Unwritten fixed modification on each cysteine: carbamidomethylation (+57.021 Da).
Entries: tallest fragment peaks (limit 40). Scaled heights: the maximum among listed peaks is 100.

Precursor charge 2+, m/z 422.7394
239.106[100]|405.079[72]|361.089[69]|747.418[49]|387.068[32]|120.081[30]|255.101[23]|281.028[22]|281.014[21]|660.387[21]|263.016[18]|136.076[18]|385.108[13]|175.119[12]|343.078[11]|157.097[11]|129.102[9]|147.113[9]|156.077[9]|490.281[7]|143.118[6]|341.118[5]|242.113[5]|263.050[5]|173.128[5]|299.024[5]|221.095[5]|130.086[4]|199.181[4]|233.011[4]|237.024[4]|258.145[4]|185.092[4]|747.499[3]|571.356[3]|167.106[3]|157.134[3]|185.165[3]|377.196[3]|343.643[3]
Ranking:
1. PSGLIMAR 0.99
Modifications: none
Precursor mass error: +0.7 ppm
Share of listed intensity explained: 18%
Bonds covered: 6 of 7
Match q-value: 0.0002
From protein: Dual specificity mitogen-activated protein kinase kinase 2 (MAP2K2, P36507)
Organism: Homo sapiens
Observed mass: 843.464 Da
Peak annotations: 157.097 a2; 175.119 y1; 185.092 b2; 242.113 b3; 377.196 y3; 490.281 y4; 660.387 y6; 747.418 y7

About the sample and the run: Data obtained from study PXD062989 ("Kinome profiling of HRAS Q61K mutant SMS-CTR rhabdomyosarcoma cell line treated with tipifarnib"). The origin of the sample is Homo sapiens. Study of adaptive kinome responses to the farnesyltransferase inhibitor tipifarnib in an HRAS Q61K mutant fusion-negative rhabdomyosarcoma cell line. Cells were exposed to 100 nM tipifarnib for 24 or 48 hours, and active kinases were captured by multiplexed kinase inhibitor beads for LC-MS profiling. Sample details: strain: SMS-CTR; material: rhabdomyosarcoma cell line; genotype: HRAS Q61K mutant; extract: multiplexed kinase inhibitor bead enrichment. The sample was digested using trypsin. Spectra from Q Exactive HF, fragmentation method HCD.